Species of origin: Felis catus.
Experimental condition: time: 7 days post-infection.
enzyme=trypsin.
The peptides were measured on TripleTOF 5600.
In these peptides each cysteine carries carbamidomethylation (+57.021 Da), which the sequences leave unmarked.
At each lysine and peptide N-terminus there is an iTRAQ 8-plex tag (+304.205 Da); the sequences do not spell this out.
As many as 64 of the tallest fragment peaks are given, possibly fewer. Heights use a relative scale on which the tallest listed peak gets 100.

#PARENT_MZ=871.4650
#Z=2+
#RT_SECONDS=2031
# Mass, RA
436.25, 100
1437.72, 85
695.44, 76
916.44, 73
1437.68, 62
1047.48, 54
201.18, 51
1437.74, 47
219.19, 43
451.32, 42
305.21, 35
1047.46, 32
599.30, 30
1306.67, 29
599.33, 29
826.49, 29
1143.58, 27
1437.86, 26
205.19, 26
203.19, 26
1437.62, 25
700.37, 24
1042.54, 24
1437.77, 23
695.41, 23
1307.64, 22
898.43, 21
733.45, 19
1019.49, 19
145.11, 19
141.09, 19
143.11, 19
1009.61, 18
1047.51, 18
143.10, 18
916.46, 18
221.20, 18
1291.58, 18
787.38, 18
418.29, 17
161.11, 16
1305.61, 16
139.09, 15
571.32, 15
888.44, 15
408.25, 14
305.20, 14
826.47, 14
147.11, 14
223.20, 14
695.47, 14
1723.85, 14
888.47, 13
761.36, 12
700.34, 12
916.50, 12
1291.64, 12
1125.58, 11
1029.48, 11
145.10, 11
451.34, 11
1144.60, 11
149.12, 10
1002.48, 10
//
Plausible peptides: {"MYTSEMPFK": "highly likely"}
Modifications: only the fixed ones
Molecular formula: C65[13C]14H124N16[15N]2O21S2
Intensity explained: 38%
Bonds covered: 7 of 8
Measured neutral mass: 1740.915 Da
Residues whose order the peaks leave open: P7-F8
Fragment annotation: [(451.32, "y1"), (695.44, "y3"), (826.49, "y4"), (1042.54, "y6"), (1143.58, "y7"), (1306.67, "y8"), (436.25, "b1"), (700.37, "b3"), (787.38, "b4"), (916.44, "b5"), (1047.48, "b6"), (1291.58, "b8"), (1125.58, "y7-H2O"), (898.43, "b5-H2O"), (1029.48, "b6-H2O"), (571.32, "a2"), (888.44, "a5"), (305.21, "intact tag")]